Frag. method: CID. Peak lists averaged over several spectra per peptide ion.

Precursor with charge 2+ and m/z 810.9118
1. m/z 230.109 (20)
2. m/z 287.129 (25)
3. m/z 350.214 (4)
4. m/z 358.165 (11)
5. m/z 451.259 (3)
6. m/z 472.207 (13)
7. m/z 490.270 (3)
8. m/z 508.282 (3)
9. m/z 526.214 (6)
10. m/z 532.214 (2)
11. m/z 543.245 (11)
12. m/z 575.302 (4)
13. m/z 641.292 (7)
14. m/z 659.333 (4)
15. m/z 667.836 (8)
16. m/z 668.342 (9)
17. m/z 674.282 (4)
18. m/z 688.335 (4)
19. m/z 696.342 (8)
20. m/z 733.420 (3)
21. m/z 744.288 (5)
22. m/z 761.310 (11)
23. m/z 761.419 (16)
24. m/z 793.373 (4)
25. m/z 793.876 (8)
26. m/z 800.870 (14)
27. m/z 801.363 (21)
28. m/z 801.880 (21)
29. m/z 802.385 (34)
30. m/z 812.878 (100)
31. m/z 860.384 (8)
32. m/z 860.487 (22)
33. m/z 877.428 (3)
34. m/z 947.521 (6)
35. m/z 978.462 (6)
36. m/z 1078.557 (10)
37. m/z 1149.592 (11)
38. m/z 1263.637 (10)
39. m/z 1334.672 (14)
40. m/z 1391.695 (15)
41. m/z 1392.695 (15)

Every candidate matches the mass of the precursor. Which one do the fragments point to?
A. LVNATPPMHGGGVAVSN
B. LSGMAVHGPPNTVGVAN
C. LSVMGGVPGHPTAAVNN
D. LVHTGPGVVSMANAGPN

Answer: D
The b and y ion matches total 0 for A, 1 for B, 0 for C and 22 for D.

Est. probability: 0.99
Peak annotations:
230.109	y2
287.129	y3
358.165	y4
472.207	y5
543.245	y6
674.282	y7
761.310	y8
860.384	y9
350.214	b3
451.259	b4
508.282	b5
761.419	b8
860.487	b9
947.521	b10
1078.557	b11
1149.592	b12
575.302	b12^2+
1263.637	b13
1334.672	b14
667.836	b14^2+
1391.695	b15
696.342	b15^2+
526.214	y6-NH3
744.288	y8-NH3
490.270	b5-H2O
659.333	b14-NH3^2+
733.420	a8
801.880	p-H2O^2+
802.385	p-NH3^2+
668.342	b14^2+ isotope
1392.695	b15 isotope